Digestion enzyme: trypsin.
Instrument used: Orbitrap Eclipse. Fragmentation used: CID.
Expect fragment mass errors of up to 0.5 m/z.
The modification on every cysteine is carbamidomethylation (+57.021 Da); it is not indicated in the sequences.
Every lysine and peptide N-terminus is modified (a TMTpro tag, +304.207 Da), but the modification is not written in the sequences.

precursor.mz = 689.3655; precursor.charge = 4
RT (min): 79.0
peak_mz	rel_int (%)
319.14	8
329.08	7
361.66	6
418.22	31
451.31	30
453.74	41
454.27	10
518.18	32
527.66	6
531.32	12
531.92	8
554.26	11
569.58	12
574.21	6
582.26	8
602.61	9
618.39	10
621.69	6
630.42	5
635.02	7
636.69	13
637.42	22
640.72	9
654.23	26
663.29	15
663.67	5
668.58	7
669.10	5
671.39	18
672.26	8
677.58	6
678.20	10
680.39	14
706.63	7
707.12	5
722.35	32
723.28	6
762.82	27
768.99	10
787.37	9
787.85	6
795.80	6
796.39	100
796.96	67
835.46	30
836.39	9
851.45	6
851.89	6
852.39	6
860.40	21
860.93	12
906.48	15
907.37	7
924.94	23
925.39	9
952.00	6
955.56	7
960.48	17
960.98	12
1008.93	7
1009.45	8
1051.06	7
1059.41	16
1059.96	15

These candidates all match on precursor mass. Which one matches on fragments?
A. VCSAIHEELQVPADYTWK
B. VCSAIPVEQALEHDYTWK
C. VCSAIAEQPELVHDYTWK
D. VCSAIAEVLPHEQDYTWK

Final answer: C, VCSAIAEQPELVHDYTWK.

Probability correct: 0.99
Explained peaks: 451.31 is y1, 637.42 is y2, 796.39 is y10^2, 531.32 is y10^3, 860.40 is y11^2, 924.94 is y12^2, 960.48 is y13^2, 640.72 is y13^3, 722.35 is b4, 835.46 is b5, 418.22 is b5^2, 906.48 is b6, 453.74 is b6^2, 1059.41 is b16^2, 787.37 is y10-H2O^2, 851.45 is y11-H2O^2, 723.28 is b4 iso1, 836.39 is b5 iso1, 907.37 is b6 iso1